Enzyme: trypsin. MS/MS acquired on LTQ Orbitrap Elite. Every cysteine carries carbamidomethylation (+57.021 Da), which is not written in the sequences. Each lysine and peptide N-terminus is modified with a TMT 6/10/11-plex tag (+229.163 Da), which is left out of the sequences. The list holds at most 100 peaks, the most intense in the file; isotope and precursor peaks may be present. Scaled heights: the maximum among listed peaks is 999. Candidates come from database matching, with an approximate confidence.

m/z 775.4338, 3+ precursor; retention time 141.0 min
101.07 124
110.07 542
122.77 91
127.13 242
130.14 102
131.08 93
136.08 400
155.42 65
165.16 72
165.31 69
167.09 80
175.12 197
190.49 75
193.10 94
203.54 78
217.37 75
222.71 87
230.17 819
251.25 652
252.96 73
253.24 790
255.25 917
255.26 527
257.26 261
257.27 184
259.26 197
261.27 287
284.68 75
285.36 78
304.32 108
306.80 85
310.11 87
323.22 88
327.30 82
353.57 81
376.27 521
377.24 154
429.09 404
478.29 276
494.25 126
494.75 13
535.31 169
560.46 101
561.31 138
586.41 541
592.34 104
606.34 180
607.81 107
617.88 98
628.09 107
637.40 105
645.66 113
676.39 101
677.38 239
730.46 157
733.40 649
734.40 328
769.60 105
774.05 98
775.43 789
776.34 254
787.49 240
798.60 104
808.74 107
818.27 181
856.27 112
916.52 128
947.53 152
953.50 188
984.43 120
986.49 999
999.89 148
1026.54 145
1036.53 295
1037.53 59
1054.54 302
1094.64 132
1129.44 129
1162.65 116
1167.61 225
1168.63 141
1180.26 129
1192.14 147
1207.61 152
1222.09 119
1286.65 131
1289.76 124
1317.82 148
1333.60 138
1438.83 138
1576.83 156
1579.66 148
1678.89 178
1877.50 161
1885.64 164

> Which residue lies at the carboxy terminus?
It is lysine (K).

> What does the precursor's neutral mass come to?
Neutral mass: 2323.280 Da; formula: (m/z − 1.00728) × 3.

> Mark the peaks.
ion	m/z
y1	376.27
y3	586.41
y5	730.46
y6	787.49
y7	916.52
b1	377.24
b2	478.29
b4	676.39
b5	733.40
b7	953.50
b8	1054.54
b9	1167.61
b8-H2O	1036.53
b13-H2O	1576.83
a8	1026.54
parent^3	775.43
immonium Q	101.07
immonium Y	136.08
tag ion	230.17
reporter ion	127.13
reporter ion	130.14
b5 M+1	734.40
b8-H2O M+1	1037.53

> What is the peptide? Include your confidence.
- FTPTGYGTLIQEGGSPIK: 99%

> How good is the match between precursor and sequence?
Computed m/z 775.4349, giving -1.4 ppm error.

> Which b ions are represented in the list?
b1, b2, b4, b5, b7, b8 and b9.

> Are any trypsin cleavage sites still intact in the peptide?
None.

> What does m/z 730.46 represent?
mz=730.46; ion=y5; description=the last 5 residues (GSPIK), charge 1+